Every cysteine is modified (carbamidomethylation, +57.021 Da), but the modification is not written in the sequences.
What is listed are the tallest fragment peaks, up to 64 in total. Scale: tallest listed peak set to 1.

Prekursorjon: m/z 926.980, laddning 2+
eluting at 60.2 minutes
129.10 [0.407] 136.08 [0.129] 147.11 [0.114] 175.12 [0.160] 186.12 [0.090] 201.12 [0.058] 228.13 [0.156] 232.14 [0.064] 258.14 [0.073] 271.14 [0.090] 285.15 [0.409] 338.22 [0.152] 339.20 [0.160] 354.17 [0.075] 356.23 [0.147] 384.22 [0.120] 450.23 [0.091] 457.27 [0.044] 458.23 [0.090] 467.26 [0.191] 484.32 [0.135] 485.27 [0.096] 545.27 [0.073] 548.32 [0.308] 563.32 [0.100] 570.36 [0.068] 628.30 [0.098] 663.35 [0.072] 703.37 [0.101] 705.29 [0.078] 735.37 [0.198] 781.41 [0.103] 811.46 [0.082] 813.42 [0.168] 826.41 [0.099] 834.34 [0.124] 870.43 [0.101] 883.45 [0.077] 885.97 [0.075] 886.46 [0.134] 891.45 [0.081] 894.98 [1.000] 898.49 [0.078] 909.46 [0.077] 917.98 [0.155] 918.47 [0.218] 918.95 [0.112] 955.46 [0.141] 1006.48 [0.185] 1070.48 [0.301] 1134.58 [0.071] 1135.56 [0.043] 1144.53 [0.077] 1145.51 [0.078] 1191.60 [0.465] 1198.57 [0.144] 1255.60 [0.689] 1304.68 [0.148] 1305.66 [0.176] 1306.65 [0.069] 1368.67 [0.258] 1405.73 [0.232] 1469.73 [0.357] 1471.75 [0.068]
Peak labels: y1 = 175.12, y4 = 548.32, y5 = 663.35, y6 = 826.41, y7 = 955.46, y8 = 1070.48, y9 = 1198.57, y10 = 1255.60, y10 2+ = 628.30, y11 = 1368.67, y12 = 1469.73, y12 2+ = 735.37, y14 2+ = 813.42, y15 2+ = 870.43, b2 = 228.13, b3 = 285.15, b4 = 384.22, b5 = 485.27, b9 = 898.49, y4-CH4SO = 484.32, y7-CH4SO = 891.45, y8-CH4SO = 1006.48, y9-CH4SO = 1134.58, y10-CH4SO = 1191.60, y11-CH4SO = 1304.68, y12-CH4SO = 1405.73, y12-CH4SO 2+ = 703.37, y14-CH4SO 2+ = 781.41, b5-H2O = 467.26, a4 = 356.23, a5 = 457.27, precursor-CH4SO 2+ = 894.98, precursor-H2O 2+ = 917.98, precursor-NH3 2+ = 918.47, int(GK) = 186.12, int(VT) = 201.12, int(GVT) = 258.14, int(NGV) = 271.14, Imm-Y = 136.08
Top candidate: LNGVTIGKDEYDIM[Oxidation]LR
Match probability: 99%
PTMs: oxidation on M14 | Chemical formula: C80H133N21O27S | Monoisotopic mass: 1851.9400 Da | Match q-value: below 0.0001 | Protein: PurE domain-containing protein (100122105, A0A7M7G957) | Location: 149-164 | Measured neutral mass: 1851.945 Da | Order not fixed by the main ion series: I13-L15

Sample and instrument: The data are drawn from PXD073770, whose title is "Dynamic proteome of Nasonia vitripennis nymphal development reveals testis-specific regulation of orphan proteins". The sample comes from Nasonia vitripennis. Proteolytic enzyme: trypsin. MS/MS acquired on Q Exactive HF.